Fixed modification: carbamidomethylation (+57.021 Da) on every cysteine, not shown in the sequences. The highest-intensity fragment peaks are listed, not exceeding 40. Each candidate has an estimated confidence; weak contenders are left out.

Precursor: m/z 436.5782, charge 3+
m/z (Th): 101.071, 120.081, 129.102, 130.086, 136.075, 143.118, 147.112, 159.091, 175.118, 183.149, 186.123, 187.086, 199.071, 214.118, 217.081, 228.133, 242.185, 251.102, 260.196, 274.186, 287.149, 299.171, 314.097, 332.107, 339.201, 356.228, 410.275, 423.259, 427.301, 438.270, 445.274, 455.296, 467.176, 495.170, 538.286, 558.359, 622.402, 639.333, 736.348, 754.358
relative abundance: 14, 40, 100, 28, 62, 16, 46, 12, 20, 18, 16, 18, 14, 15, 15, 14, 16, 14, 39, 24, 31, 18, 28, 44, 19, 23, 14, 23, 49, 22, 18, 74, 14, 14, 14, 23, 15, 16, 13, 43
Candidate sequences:
#1 KINVVDTDYLK	0.99
Calculated monoisotopic mass: 1306.7133 Da | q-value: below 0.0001 | Protein: V-type proton ATPase subunit C (PHATRDRAFT_55482, B7FTS7) | Organism: Phaeodactylum tricornutum | Observed mass: 1306.713 Da
Ions assigned:
| m/z | ion |
|---|---|
| 147.11 | y1 +K |
| 260.20 | y2 +L |
| 423.26 | y3 +Y |
| 538.29 | y4 +D |
| 639.33 | y5 +T |
| 754.36 | y6 +D |
| 242.19 | b2 +KI |
| 356.23 | b3 +N |
| 455.30 | b4 +V |
| 129.10 | y1-18 |
| 130.09 | y1-17 |
| 736.35 | y6-18 |
| 339.20 | b3-17 |
| 438.27 | b4-17 |
| 427.30 | a4 |
| 186.12 | internal NV-28 |
| 199.07 | internal DT-18 |
| 214.12 | internal NV |
| 217.08 | internal DT |
| 228.13 | internal IN |
| 314.10 | internal DTD-18 |
| 332.11 | internal DTD |
| 495.17 | internal DTDY |
| 136.08 | immonium Y |

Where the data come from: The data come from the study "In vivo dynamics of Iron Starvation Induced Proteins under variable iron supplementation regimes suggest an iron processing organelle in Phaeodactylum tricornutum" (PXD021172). Sample from Phaeodactylum tricornutum. The sample: material: cells. The sample was digested using trypsin. Spectra from Q Exactive Plus.